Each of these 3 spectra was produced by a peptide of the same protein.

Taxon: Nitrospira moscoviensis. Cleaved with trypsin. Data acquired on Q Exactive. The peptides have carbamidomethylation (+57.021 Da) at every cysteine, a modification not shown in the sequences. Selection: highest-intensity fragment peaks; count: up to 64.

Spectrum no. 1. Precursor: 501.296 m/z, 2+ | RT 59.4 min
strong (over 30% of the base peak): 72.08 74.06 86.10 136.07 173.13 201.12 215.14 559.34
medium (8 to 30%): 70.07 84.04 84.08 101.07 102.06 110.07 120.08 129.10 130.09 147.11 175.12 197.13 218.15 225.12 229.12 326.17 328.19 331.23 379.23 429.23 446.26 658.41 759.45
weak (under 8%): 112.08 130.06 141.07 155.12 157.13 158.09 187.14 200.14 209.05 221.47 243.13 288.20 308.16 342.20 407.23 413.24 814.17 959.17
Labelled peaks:
* 72.08 = imm(V)
* 74.06 = imm(T)
* 84.04 = imm(E-H2O)
* 84.08 = imm(K-NH3)
* 86.10 = imm(L/I)
* 102.06 = a1
* 129.10 = y1-H2O
* 130.09 = y1-NH3
* 147.11 = y1
* 200.14 = y2-H2O
* 201.12 = y2-NH3
* 215.14 = a2
* 218.15 = y2
* 225.12 = b2-H2O
* 229.12 = internal LD
* 243.13 = b2
* 326.17 = b3-H2O
* 328.19 = internal VLD
* 331.23 = y3
* 342.20 = internal LDI
* 413.24 = internal LDIA
* 429.23 = y4-NH3
* 446.26 = y4
* 559.34 = y5
* 658.41 = y6
* 759.45 = y7
Possible identities: {"ELTVLDIAK": "99%"}

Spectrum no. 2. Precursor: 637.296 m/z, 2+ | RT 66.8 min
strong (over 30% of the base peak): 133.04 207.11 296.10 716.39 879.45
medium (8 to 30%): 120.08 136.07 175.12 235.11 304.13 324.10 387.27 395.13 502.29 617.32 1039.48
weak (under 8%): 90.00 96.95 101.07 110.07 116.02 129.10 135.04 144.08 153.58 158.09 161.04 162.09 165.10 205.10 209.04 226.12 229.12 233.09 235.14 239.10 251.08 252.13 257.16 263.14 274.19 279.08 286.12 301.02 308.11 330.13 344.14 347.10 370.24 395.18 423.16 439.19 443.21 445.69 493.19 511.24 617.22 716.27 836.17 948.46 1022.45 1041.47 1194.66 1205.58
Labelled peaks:
* 120.08 = imm(F)
* 133.04 = imm(C(cam))
* 136.07 = imm(Y)
* 158.09 = y1-NH3
* 175.12 = y1
* 207.11 = a2
* 229.12 = internal DL
* 235.11 = b2
* 235.14 = internal YV-CO
* 257.16 = y2-NH3
* 263.14 = internal YV
* 274.19 = y2
* 296.10 = internal CY-CO
* 308.11 = internal FC
* 324.10 = internal CY
* 330.13 = internal VDD
* 344.14 = internal DDL
* 370.24 = y3-NH3
* 387.27 = y3
* 395.13 = b3
* 423.16 = internal CYV
* 443.21 = internal VDDL
* 493.19 = internal YVDD
* 502.29 = y4
* 511.24 = y8-H2O(2+)
* 617.32 = y5
* 716.39 = y6
* 879.45 = y7
* 1022.45 = y8-NH3
* 1039.48 = y8
Possible identities: {"SFCYVDDLVR": "99%"}

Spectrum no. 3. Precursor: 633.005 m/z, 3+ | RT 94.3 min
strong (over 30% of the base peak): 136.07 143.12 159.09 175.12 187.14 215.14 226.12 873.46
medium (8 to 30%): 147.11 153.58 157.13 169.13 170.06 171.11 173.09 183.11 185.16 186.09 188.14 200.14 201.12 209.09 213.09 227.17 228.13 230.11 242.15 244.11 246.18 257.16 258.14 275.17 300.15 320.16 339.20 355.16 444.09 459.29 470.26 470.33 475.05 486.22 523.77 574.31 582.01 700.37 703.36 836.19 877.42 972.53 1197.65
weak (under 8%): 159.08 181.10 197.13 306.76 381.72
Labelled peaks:
* 147.11 = y1
* 159.09 = imm(W)
* 187.14 = a2
* 197.13 = b2-H2O
* 215.14 = b2
* 257.16 = y2-H2O
* 258.14 = y2-NH3
* 275.17 = y2
* 300.15 = internal GLE
* 459.29 = y4
* 574.31 = y5
* 700.37 = b6
* 703.36 = y6
* 873.46 = y8
* 972.53 = y9
* 1197.65 = y11
Possible identities: {"TLLGWEPQVGLEDALQK": "99%"}

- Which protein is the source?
  UDP-glucuronate decarboxylase (Uxs, A0A0K2GFL2).

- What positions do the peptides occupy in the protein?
  SFCYVDDLVR (212-221), ELTVLDIAK (266-274), TLLGWEPQVGLEDALQK (308-324).

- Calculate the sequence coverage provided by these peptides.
  11% (36 of 339 residues).